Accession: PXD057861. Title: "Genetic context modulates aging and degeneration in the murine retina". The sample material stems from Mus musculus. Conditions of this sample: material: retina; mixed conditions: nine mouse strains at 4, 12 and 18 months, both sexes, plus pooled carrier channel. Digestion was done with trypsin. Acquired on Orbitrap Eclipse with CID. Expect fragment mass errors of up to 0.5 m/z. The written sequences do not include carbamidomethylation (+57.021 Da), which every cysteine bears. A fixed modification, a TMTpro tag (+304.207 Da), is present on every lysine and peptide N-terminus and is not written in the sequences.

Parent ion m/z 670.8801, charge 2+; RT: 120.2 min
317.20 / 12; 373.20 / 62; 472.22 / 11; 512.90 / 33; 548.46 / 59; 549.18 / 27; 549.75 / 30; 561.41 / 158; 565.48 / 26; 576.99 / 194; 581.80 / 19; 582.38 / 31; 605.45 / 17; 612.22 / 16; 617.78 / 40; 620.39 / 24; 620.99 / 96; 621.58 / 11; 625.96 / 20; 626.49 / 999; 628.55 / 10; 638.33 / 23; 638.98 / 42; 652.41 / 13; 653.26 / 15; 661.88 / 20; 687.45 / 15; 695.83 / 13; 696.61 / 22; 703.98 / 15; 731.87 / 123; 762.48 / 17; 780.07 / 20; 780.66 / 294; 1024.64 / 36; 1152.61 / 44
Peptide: FLSQPFQVA (confident)
Mods: only the fixed ones
Calculated monoisotopic mass: 1339.7461 Da
Mass error: -0.3 ppm
Matched intensity: 24%
Cleavages seen: 4 of 8
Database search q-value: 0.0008
Source protein: ATP synthase F(1) complex catalytic subunit beta, mitochondrial (Atp5f1b, P56480)
Residues: 463-471
Protein's organism: Mus musculus
Neutral mass: 1339.746 Da
Termini: one end was not made by the enzyme
Order not fixed by the main ion series: F1-L2, S3-Q4, P5-F6, V8-A9
What each peak is: y5 = 561.41, b2 = 565.48, b4 = 780.66, b6 = 1024.64, b7 = 1152.61, b2-NH3 = 548.46